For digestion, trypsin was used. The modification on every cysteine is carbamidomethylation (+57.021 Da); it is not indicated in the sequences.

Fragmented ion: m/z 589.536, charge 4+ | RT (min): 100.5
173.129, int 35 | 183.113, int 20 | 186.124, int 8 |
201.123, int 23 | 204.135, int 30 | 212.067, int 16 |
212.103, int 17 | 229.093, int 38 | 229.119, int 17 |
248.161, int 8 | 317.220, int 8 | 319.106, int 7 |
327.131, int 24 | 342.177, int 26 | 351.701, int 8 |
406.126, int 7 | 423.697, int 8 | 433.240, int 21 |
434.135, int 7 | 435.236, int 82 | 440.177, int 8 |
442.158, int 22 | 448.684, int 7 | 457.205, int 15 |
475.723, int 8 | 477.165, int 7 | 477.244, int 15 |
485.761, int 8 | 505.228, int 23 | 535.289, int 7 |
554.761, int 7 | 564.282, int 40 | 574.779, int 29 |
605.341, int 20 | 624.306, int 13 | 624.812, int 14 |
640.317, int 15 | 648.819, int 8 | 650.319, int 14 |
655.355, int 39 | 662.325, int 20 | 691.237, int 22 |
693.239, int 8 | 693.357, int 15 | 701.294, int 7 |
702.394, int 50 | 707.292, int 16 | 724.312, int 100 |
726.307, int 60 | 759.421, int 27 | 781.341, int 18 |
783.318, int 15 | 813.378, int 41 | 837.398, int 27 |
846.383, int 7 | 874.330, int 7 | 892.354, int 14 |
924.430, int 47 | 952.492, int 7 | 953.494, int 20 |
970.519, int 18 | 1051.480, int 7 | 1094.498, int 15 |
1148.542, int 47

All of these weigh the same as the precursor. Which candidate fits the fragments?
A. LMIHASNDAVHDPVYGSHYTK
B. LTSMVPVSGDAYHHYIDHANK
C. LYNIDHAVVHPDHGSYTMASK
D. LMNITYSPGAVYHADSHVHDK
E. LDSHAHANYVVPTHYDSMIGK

E, that is, LDSHAHANYVVPTHYDSMIGK. How many b and y ions does each candidate match? 1 for A, 0 for B, 0 for C, 1 for D and 15 for E.

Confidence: 99%
Explained peaks:
y2-H2O 186.124
a2 201.123
y2 204.135
b2 229.119
y3 317.220
b8++ 423.697
VPTH internal 435.236
y8++ 475.723
b9++ 505.228
y5 535.289
b10++ 554.761
y10++ 574.779
y11++ 624.306
y11++ M+1 624.812
y6 650.319
PTHYDS internal 701.294
y7 813.378
b8 846.383
y9 1051.480
y10 1148.542